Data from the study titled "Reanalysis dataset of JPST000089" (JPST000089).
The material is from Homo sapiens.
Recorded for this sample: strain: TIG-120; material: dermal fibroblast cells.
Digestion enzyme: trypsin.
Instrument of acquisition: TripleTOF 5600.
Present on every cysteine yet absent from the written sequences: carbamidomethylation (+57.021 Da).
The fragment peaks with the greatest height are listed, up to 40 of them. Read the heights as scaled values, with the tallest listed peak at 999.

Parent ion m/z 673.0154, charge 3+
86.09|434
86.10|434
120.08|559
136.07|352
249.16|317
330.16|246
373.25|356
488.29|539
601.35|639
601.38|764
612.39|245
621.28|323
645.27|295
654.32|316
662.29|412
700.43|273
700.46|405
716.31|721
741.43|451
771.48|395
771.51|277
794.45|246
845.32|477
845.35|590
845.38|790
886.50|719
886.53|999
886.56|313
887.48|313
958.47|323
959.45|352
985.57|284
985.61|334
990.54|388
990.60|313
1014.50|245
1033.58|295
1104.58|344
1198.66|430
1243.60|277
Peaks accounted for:
y4 488.29
y5 +L 601.38
y17^2+ 958.47
b6 645.27
b7 +A 716.31
b8 +E 845.38
immonium L/I 86.10
Likeliest peptide: TTNAQEAEAAIRCLLEAR
Match confidence: highly likely, 90%
Alternatives: none in contention
Molecular formula: C82H141N27O30S; Source protein: Synaptojanin-2 (SYNJ2, O15056); Taxon: Homo sapiens; Order not shown by the fragments: T2-E6, A9-C13, L15-R18